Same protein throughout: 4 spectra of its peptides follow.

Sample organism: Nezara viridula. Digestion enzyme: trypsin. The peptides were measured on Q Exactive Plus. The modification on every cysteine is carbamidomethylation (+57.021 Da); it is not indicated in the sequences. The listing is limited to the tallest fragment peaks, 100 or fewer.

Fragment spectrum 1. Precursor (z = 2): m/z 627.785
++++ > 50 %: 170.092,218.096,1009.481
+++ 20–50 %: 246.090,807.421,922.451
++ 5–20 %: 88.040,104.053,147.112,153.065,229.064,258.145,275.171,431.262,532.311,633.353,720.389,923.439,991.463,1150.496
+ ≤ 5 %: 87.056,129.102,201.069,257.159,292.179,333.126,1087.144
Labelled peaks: [(1009.48, "y10"), (218.10, "a2"), (246.09, "b2"), (922.45, "y9"), (807.42, "y8"), (88.04, "imm D"), (720.39, "y7"), (532.31, "y5"), (431.26, "y4"), (633.35, "y6"), (229.06, "b2-NH3"), (104.05, "imm M"), (991.46, "y10-H2O"), (275.17, "y2"), (147.11, "y1"), (258.15, "y2-NH3"), (129.10, "y1-H2O"), (333.13, "b3"), (87.06, "a1"), (257.16, "y2-H2O")]
Shortlist:
1. NMSDSSTTGVQK (99%)

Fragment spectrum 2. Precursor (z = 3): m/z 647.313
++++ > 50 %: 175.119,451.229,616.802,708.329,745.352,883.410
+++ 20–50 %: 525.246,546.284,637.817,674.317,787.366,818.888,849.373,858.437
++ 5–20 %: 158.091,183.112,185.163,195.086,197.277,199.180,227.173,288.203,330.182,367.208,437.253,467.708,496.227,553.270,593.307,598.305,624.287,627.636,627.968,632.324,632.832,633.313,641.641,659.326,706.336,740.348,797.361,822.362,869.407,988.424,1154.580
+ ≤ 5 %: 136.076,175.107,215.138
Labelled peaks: [(616.80, "y10++"), (745.35, "b13++"), (708.33, "b6"), (175.12, "y1"), (451.23, "y3"), (883.41, "b15++"), (849.37, "y7"), (787.37, "y13++"), (546.28, "b9++"), (674.32, "y11++"), (525.25, "y13+++"), (818.89, "b14++"), (367.21, "b3"), (183.11, "a2"), (593.31, "b5"), (158.09, "y1-NH3"), (641.64, "precursor-NH3+++"), (659.33, "b11++")]
Shortlist:
1. [-17.0265]-QVRPEDNLRPEGDFER (99%)

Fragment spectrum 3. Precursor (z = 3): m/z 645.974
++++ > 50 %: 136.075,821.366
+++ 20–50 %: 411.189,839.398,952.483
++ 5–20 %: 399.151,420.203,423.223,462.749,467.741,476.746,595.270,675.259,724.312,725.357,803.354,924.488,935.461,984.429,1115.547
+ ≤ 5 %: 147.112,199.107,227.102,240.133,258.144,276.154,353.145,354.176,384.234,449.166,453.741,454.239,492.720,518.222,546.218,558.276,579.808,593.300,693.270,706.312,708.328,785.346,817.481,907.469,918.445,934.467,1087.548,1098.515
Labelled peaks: [(821.37, "y7"), (136.08, "imm Y"), (952.48, "b8"), (411.19, "y7++"), (839.40, "b7"), (924.49, "a8"), (420.20, "b7++"), (595.27, "y5"), (984.43, "y8"), (1115.55, "b9"), (725.36, "b6"), (476.75, "b8++"), (724.31, "y6"), (423.22, "y3"), (399.15, "PEGD internal"), (675.26, "PEGDFE internal"), (935.46, "b8-NH3"), (467.74, "b8-H2O++"), (803.35, "y7-H2O"), (227.10, "PE internal"), (492.72, "y8++"), (1087.55, "a9"), (546.22, "PEGDF internal"), (1098.52, "b9-NH3"), (934.47, "b8-H2O"), (199.11, "PE-CO internal"), (708.33, "b6-NH3"), (147.11, "y1"), (558.28, "b9++"), (276.15, "y2"), (258.14, "y2-H2O"), (593.30, "b5-NH3"), (384.23, "b3"), (354.18, "b6-H2O++"), (449.17, "EGDF internal")]
Shortlist:
1. QVRPEDNLYPEGDFEK (99%)

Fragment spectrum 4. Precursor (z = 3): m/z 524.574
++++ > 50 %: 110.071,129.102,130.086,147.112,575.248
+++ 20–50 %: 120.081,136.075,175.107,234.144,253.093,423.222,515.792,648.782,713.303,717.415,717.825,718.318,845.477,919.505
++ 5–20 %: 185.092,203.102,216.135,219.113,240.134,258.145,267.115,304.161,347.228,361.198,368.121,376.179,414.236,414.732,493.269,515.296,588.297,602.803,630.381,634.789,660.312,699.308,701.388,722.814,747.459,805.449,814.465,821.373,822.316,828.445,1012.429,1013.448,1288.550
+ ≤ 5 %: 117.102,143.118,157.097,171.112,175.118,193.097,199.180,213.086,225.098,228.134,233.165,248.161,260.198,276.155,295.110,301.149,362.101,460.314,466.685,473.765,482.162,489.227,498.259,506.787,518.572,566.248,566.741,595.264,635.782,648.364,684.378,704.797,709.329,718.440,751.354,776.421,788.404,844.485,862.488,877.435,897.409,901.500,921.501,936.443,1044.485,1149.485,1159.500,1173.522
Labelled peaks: [(110.07, "imm H"), (129.10, "y1-H2O"), (575.25, "b10++"), (147.11, "y1"), (130.09, "y1-NH3"), (717.83, "y12++"), (120.08, "imm F"), (648.78, "b11++"), (713.30, "b12++"), (253.09, "b2"), (423.22, "y3"), (258.15, "y2-H2O"), (660.31, "y11++"), (821.37, "y7"), (602.80, "y10++"), (368.12, "b3"), (376.18, "b6++"), (1149.49, "b10"), (482.16, "b4"), (566.25, "b10-H2O++"), (518.57, "precursor-H2O+++"), (276.16, "y2"), (225.10, "a2"), (595.26, "y5"), (751.35, "b6"), (489.23, "b8++"), (228.13, "NL internal"), (709.33, "y12-NH3++"), (704.80, "b12-NH3++"), (566.74, "b10-NH3++")]
Shortlist:
1. HDDNLRPEGDFEK (99%)

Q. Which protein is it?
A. Uncharacterized protein (NEZAVI_LOCUS3782, A0A9P0H2R7).